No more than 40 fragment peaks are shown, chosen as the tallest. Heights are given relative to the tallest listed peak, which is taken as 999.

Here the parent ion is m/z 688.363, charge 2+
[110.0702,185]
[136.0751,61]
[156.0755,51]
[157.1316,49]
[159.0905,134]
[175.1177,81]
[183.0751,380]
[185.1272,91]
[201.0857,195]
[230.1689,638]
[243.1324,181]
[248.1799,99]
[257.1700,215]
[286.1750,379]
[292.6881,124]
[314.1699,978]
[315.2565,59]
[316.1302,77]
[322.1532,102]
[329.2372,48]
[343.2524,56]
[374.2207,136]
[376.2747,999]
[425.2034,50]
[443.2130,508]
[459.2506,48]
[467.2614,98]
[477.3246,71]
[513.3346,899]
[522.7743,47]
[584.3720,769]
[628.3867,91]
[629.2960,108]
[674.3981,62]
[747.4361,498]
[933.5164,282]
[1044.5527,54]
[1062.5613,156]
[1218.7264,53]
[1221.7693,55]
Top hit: [Acetyl]-SALEWYAHK[TMT6plex]
Confidence: almost certain, 99%
Modifications: acetylation on the N-terminus and a TMT 6/10/11-plex tag on K9
Elemental formula: C62[13C]4H95N14[15N]O17
Intensity explained: 86%
Backbone bonds with an ion: 7 of 8
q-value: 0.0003
Neutral mass: 1374.711 Da
Order not shown by the fragments: S1-A2
Fragment matches:
y1 376.2747
y2 513.3346
y3 584.3720
y4 747.4361
y4^2 374.2207
y5 933.5164
y5^2 467.2614
y6 1062.5613
b2 201.0857
b3 314.1699
b4 443.2130
b5 629.2960
y6-18 1044.5527
y6-18^2 522.7743
b2-18 183.0751
b4-18 425.2034
a3 286.1750
internal AL 185.1272
internal LE 243.1324
internal EW 316.1302
imm(H) 110.0702
imm(Y) 136.0751
imm(W) 159.0905
whole tag 230.1689

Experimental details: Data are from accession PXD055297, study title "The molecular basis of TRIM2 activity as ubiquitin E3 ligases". Species listed for the study: Homo sapiens and Mus musculus. Recorded for this sample: method: TMT isobaric labelling, high pH reversed-phase fractionation, nanoLC-MS/MS DDA; fraction: fraction 11. Digestion enzyme: trypsin. Dissociation method: HCD.